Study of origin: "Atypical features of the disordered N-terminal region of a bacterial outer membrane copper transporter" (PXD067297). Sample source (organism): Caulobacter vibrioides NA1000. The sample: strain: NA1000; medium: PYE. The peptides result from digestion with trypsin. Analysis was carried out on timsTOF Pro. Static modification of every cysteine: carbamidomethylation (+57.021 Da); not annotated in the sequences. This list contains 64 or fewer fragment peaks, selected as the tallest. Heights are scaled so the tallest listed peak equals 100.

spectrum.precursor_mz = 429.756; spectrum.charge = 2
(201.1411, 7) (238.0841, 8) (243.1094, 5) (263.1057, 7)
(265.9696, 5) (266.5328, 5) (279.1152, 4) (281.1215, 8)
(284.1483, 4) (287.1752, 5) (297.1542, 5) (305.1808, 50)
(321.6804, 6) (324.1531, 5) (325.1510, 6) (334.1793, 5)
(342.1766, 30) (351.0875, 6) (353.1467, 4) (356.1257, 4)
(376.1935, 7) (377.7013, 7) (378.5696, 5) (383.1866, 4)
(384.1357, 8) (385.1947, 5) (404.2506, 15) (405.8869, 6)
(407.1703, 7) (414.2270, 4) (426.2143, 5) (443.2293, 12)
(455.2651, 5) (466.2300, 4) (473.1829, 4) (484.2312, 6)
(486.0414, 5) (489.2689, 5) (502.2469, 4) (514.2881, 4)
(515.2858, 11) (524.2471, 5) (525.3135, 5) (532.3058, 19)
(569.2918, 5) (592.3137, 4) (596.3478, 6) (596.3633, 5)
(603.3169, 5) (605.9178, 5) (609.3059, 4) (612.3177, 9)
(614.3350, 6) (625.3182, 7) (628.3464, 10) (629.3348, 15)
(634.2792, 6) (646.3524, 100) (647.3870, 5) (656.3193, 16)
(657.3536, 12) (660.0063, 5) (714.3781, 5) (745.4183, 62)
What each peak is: int NQ (243.1094), y3-H2O (287.1752), y3 (305.1808), int VNQ (342.1766), y4 (404.2506), b4 (455.2651), y5-NH3 (515.2858), y5 (532.3058), y6-H2O (628.3464), y6 (646.3524), y7 (745.4183)
Potential peptides:
  IVNQVTGK (high, 99%)
Calculated monoisotopic mass: 857.4971 Da | Backbone bonds with an ion: 5 of 7 | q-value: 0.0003 | Protein match: Aminopeptidase N (CCNA_02281, A0A0H3C9F4) | Protein's organism: Caulobacter vibrioides | Precursor neutral mass: 857.497 Da